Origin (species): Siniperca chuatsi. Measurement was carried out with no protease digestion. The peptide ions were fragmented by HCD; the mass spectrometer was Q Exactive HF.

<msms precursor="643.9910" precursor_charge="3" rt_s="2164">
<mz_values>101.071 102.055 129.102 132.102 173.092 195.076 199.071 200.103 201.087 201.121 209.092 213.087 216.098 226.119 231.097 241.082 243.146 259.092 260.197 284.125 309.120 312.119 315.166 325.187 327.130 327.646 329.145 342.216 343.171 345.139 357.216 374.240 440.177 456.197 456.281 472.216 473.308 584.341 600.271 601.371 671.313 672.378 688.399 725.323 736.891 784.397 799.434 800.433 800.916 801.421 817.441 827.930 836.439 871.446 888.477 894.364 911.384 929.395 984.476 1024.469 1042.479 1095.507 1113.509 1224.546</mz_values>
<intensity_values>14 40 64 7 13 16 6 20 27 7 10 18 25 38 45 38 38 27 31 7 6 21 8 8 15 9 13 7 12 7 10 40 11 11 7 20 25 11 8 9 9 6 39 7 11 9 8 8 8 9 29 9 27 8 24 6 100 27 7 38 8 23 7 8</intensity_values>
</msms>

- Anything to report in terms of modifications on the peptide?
  No modifications to list.

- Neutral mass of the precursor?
  1928.951 Da, calculated as (m/z − 1.00728) × 3.

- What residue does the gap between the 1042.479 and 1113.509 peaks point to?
  Gap of 71.030 observed, consistent with residue mass 71.037 for alanine (A).

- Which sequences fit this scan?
  #1 EEAQERADIAESQVNKL, almost certain

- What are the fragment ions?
  101.071 imm(Q); 102.055 a1; 132.102 y1; 173.092 int(EA-CO); 200.103 int(AQ); 201.087 int(EA); 216.098 int(SQ); 231.097 a2; 241.082 b2-H2O; 243.146 int(NK); 259.092 b2; 260.197 y2; 312.119 b3-H2O; 315.166 int(SQV); 327.130 int(ESQ-H2O); 329.145 int(EAQ); 342.216 int(VNK); 343.171 int(RAD); 345.139 int(ESQ); 357.216 y3-NH3; 374.240 y3; 440.177 b4-H2O; 456.197 b8-H2O 2+; 456.281 y4-NH3; 472.216 int(ERAD); 473.308 y4; 584.341 y5-NH3; 601.371 y5; 688.399 y6; 725.323 b6-H2O; 736.891 y13 2+; 799.434 y7-H2O; 800.916 y14 2+; 801.421 y14 2+ M+1; 817.441 y7; 827.930 y15-NH3 2+; 836.439 y15 2+; 871.446 y8-NH3; 888.477 y8; 911.384 b8-H2O; 929.395 b8; 1024.469 b9-H2O; 1042.479 b9; 1095.507 b10-H2O; 1113.509 b10; 1224.546 b11-H2O

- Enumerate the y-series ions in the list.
  y1, y2, y3, y4, y5, y6, y7, y8, y13, y14 and y15.

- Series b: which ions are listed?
  b2, b8, b9 and b10.

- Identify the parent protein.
  Fast skeletal muscle myosin heavy chain isoform 2 (G0YU49), residues 1907 to 1923; number of other genes with the same peptide: 3.

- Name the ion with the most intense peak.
  The annotation at m/z 911.384 is b8-H2O, which stands for the first 8 residues (EEAQERAD), charge 1+ after loss of water.